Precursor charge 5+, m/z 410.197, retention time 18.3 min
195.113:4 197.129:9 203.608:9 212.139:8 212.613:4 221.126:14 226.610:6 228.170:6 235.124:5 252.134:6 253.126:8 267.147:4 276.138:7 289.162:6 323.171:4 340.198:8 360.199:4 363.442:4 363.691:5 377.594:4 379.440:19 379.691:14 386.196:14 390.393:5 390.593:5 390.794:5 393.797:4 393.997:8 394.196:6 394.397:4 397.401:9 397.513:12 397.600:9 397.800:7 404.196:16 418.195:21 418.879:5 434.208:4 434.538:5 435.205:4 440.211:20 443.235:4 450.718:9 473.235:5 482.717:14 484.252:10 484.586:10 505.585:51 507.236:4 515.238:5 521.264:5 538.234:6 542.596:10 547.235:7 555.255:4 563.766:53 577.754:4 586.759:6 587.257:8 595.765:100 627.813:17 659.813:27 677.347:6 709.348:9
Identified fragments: 197.13: internal PV, 212.14: b2-CH4SO, 228.17: internal VK, 276.14: b2, 289.16: y2, 340.20: b3-CH4SO, 360.20: y3, 386.20: y7-CH4SO^2+, 397.40: p-CH4SO^5+, 397.51: y10^3+, 397.60: p-CH4SO^5+ isotope, 397.80: p-CH4SO^5+ 2nd isotope, 404.20: b3, 418.20: y7^2+, 440.21: y11^3+, 443.24: y4-CH4SO, 450.72: y8-CH4SO^2+, 473.24: y12^3+, 482.72: y8^2+, 505.59: y13^3+, 507.24: y4, 515.24: y9-CH4SO^2+, 538.23: y9-H2O^2+, 547.24: y9^2+, 563.77: y10-CH4SO^2+, 586.76: y10-H2O^2+, 587.26: y10-NH3^2+, 595.77: y10^2+, 627.81: y11-CH4SO^2+, 659.81: y11^2+, 677.35: y12-CH4SO^2+, 709.35: y12^2+
Sequence: M(ox)KQEPVKPEEGRDM(ox)ANR, probability 90%
Modified residues: oxidation on M1 and oxidation on M14
Molecular formula: C82H139N27O30S2
Monoisotopic mass: 2045.9623 Da
Share of listed intensity explained: 70%
Cleavages seen: 12 of 16
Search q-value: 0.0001
Precursor neutral mass: 2045.949 Da

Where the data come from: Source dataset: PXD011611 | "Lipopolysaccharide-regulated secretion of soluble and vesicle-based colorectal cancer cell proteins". Sample species: Homo sapiens. Recorded for this sample: health: colorectal cancer. Enzyme: trypsin. Mass spectrometer Q Exactive, fragmentation HCD.